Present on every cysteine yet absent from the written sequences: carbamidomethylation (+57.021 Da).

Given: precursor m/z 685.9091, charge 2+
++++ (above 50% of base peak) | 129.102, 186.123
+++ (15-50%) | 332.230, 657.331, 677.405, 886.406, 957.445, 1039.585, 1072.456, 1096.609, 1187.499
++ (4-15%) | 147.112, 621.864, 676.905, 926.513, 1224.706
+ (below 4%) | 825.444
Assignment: AGRAELVQTIGKK - high
Modifications: none; Calculated mass: 1369.8041 Da; Precursor error: -0.4 ppm; Share of listed intensity explained: 55%; Cleavages seen: 5 of 12; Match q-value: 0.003; Organism: Pseudomonas putida; Observed mass: 1369.804 Da; Residues the ladder does not order: A1-Q8
Explained peaks: 129.102 (y(1)-H2O), 1039.585 (b(10)), 332.230 (y(3)), 1096.609 (b(11)), 677.405 (precursor-NH3(2+)), 147.112 (y(1)), 676.905 (precursor-H2O(2+)), 926.513 (b(9)), 1224.706 (b(12)), 825.444 (b(8))

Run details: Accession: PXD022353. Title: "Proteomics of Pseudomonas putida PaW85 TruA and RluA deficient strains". Sample species: Pseudomonas putida KT2440. Experimental condition: strain: PaW85 (KT2440 isogenic); material: whole cells; genotype: wild type; medium: M9 glucose + casamino acids; time: mid-log phase. The digest was prepared with trypsin. Recorded on LTQ Orbitrap XL.